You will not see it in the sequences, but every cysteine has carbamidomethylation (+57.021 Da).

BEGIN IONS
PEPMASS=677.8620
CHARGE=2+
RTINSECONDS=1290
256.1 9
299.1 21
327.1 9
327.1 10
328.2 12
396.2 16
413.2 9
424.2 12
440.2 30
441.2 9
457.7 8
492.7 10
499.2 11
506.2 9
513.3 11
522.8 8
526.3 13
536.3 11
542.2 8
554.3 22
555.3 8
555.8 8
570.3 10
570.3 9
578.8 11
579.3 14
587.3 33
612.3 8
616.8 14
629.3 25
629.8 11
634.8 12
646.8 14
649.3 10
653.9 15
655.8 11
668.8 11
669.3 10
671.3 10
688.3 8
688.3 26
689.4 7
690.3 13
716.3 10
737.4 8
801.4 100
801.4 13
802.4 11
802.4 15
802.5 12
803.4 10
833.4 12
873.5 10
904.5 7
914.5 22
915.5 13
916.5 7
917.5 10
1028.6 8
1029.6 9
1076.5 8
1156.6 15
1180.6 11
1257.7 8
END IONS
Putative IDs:
  PTGANIITFHQR, probability 0.99
Mods: none | Error: -4.3 ppm | Share of listed intensity explained: 53% | Protein match: Chloroplast light-harvesting complex II protein Lhcbm3 (A4QPH9) | Protein positions: 72-83 | Neutral mass: 1353.709 Da | Termini: one end was not made by the enzyme | Order not shown by the fragments: H10-Q11
Peak identities:
* 440.2 = y3
* 587.3 = y4
* 688.3 = y5
* 801.4 = y6
* 914.5 = y7
* 1028.6 = y8
* 1156.6 = y10
* 578.8 = y10(2+)
* 1257.7 = y11
* 629.3 = y11(2+)
* 256.1 = b3
* 327.1 = b4
* 441.2 = b5
* 554.3 = b6
* 1180.6 = b11
* 570.3 = y4-NH3
* 671.3 = y5-NH3
* 424.2 = b5-NH3
* 536.3 = b6-H2O
* 649.3 = b7-H2O
* 299.1 = a4
* 413.2 = a5
* 526.3 = a6
* 668.8 = prec-H2O(2+)
* 555.3 = b6 13C
* 689.4 = y5 13C

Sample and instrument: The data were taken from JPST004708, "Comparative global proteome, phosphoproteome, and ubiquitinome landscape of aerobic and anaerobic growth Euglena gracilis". In terms of species, the sample is from Euglena gracilis. Guanidine lysis, reduction/alkylation, methanol/chloroform precipitation, Trypsin/Lys-C digestion; K-epsilon-GG peptide immunoaffinity enrichment; nanoElute 2 LC with timsTOF HT, 60 min DDA, FragPipe search. Conditions of this sample: strain: NIES-48; material: cells; treatment: aerobic; medium: nitrogen-free modified Cramer-Myers medium pH 3.5; extract: K-epsilon-GG ubiquitin remnant peptide enrichment; method: timsTOF HT, 60 min gradient, DDA. Protease for the digest: trypsin. Fragment m/z values are accurate only to about 0.5.